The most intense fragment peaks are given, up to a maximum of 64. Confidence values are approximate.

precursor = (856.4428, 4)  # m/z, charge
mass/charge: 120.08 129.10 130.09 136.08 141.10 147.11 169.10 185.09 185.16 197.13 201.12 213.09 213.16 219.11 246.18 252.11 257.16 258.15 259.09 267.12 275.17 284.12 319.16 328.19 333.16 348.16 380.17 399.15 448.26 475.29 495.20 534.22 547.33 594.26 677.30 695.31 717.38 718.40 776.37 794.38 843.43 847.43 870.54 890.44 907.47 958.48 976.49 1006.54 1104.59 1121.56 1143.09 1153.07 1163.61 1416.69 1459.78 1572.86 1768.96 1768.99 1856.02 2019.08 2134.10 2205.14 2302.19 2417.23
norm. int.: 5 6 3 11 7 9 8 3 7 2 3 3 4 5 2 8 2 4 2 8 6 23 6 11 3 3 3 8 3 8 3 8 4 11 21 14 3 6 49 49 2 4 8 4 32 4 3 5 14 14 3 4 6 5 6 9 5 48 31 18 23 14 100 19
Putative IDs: {"NHQDVTVIVDPADYSPVLNQIKEEGSVSLQK": "98%"}
PTMs: none | Formula: C149H240N40O52 | Monoisotopic mass: 3421.7365 Da | Precursor error: +1.6 ppm | Share of listed intensity explained: 90% | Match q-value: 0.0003 | Protein: Bifunctional purine biosynthesis protein PurH (purH, P12048) | Protein positions: 138-168 | Organism: Bacillus subtilis | Observed mass: 3421.742 Da
Peak identities: 2302.19 [y21+], 776.37 [b7-H2O+], 794.38 [b7+], 1768.99 [y16+], 907.47 [b8+], 1856.02 [y17+], 2134.10 [y19+], 284.12 [DPA internal], 677.30 [b6-H2O+], 2417.23 [y22+], 2019.08 [y18+], 2205.14 [y20+], 1104.59 [y10+], 695.31 [b6+], 1121.56 [b10+], 328.19 [IVD internal], 594.26 [b5+], 136.08 [Y immonium], 147.11 [y1+], 1572.86 [y14+], 399.15 [DPAD internal], 169.10 [PA internal], 475.29 [y4+], 534.22 [PADYS internal], 252.11 [b2+], 185.16 [VI-CO internal], 141.10 [PA-CO internal], 129.10 [y1-H2O+], 1459.78 [y13+], 275.17 [y2+], 1006.54 [b9+], 1416.69 [b26-NH3++], 890.44 [b8-NH3+], 258.15 [y2-NH3+], 213.16 [VI internal], 958.48 [y9-H2O+], 976.49 [y9+], 380.17 [b3+], 213.09 [DP internal], 495.20 [b4+], 348.16 [b6++], 185.09 [SP internal], 1143.09 [y21-NH3++], 201.12 [VT internal], 130.09 [y1-NH3+], 257.16 [y2-H2O+], 197.13 [PV internal], 259.09 [EE internal]

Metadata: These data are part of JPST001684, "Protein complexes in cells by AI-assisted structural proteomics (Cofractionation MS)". The specimen is from Bacillus subtilis subsp. subtilis str. 168. Recorded for this sample: strain: 168. Digestion was done with trypsin. The data come from Q Exactive.